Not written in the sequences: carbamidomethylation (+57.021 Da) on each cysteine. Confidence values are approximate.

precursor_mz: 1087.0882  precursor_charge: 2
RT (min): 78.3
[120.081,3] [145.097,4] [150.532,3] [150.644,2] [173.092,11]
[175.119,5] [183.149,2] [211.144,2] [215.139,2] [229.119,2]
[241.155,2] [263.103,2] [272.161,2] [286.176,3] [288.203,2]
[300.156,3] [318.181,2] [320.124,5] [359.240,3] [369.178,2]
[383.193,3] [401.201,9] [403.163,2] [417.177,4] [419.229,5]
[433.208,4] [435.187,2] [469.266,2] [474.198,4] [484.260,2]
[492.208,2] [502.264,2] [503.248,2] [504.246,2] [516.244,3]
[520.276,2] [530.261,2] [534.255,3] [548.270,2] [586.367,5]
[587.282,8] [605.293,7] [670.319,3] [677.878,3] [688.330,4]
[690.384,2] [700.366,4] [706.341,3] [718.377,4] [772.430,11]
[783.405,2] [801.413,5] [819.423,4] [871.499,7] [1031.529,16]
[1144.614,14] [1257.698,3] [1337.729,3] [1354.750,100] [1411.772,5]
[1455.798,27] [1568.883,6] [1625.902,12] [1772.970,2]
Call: TALDFGLTPILCVGENLALR
Match probability: 99%
PTMs: only the fixed ones; Calculated mass: 2172.1613 Da; Intensity explained: 86%; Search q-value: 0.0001; Source protein: Triosephosphate isomerase (tpiA, A0A857DL47); Organism: Dehalobacter restrictus
Assigned peaks: y1 (175.119); y2 (288.203); y3 (359.240); y5 (586.367); y7 (772.430); y8 (871.499); y9 (1031.529); y10 (1144.614); y11 (1257.698); y12 (1354.750); y12++ (677.878); y13 (1455.798); y14 (1568.883); y15 (1625.902); y16 (1772.970); b2 (173.092); b3 (286.176); b4 (401.201); b5 (548.270); b6 (605.293); b7 (718.377); b8 (819.423); y12-NH3 (1337.729); b4-H2O (383.193); b5-H2O (530.261); b6-H2O (587.282); b7-H2O (700.366); b8-H2O (801.413); a2 (145.097); a5 (520.276); a7 (690.384); int(PI-CO) (183.149); int(PI) (211.144); int(LT) (215.139); int(LD) (229.119); int(DF) (263.103); int(GLT) (272.161); int(ALD) (300.156); int(FGL) (318.181); int(DFG) (320.124); int(FGLT) (419.229); int(LDFG) (433.208); int(PILC) (484.260); immonium F (120.081)

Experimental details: Taxonomy: Dehalobacter restrictus. The proteins were cleaved with trypsin. Instrument: Orbitrap Exploris 480; fragmentation: HCD.